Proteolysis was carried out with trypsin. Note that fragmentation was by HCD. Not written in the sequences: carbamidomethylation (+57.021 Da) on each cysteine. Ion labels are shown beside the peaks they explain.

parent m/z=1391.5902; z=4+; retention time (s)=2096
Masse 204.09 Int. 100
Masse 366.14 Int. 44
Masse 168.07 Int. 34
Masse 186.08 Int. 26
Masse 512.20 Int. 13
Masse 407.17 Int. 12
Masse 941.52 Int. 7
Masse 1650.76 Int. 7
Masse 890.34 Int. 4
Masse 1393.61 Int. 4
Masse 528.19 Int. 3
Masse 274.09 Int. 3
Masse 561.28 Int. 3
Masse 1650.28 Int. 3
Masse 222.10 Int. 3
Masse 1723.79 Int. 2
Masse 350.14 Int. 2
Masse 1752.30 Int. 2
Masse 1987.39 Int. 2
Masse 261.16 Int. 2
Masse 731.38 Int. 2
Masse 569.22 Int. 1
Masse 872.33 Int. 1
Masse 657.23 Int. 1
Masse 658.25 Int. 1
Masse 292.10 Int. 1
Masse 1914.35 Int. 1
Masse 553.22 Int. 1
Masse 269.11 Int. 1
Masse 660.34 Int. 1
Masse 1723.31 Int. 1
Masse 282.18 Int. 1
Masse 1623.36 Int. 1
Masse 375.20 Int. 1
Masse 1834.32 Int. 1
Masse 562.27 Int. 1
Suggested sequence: not identified
Neutral mass: 5562.332 Da